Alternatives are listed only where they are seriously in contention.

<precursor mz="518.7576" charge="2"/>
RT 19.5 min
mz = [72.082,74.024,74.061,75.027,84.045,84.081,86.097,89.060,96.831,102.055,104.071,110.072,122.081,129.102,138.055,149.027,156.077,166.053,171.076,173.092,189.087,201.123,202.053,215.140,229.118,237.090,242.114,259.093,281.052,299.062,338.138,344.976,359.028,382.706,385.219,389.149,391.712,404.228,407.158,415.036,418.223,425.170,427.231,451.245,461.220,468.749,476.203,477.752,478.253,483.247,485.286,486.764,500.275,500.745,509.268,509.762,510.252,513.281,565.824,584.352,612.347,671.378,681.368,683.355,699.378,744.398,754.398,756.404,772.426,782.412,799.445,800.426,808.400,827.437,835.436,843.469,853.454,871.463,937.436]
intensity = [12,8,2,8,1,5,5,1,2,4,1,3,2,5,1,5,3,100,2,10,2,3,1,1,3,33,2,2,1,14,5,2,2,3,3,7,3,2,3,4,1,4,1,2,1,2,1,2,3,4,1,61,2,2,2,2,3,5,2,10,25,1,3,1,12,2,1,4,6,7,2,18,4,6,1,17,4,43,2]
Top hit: VERQVSTAM[+15.9949], 0.99
PTMs: oxidation on M9
Formula: C41H73N13O16S
Theoretical neutral mass: 1035.5019 Da
Explained intensity: 64%
Backbone bonds with an ion: 8 of 8
Taxon: Homo sapiens
Residues the ladder does not order: none
Ions assigned:
  166.053 y1
  871.463 b8
  237.090 y2
  612.347 b5
  800.426 b7
  843.469 a8
  72.082 imm(V)
  699.378 b6
  173.092 y2-CH4SO
  584.352 a5
  782.412 b7-H2O
  772.426 a7
  338.138 y3
  513.281 b4
  425.170 y4
  808.400 y7
  102.055 imm(E)
  853.454 b8-H2O
  201.123 a2
  407.158 y4-H2O
  681.368 b6-H2O
  385.219 b3
  229.118 b2
  391.712 b7-H2O^2
  937.436 y8
  171.076 int. ST-H2O
  74.061 imm(T)
  189.087 int. ST
  744.398 y7-CH4SO
  427.231 b8-H2O^2
  84.045 imm(E-H2O)
  485.286 a4

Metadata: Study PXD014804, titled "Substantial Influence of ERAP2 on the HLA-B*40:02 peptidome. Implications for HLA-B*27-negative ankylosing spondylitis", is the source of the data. In terms of species, the sample is from Homo sapiens. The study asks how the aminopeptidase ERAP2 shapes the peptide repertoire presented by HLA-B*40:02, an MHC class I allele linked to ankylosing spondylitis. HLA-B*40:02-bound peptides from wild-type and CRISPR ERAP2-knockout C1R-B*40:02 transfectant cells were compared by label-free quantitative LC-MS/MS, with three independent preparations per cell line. Experimental condition: strain: HMy2.C1R transfected with HLA-B*40:02; material: B lymphoblastoid cells; extract: HLA class I-bound peptides (W6/32 immunoaffinity, acid elution). Digestion: none; peptides measured without protease treatment. Tandem mass spectra were obtained on Q Exactive by means of HCD fragmentation.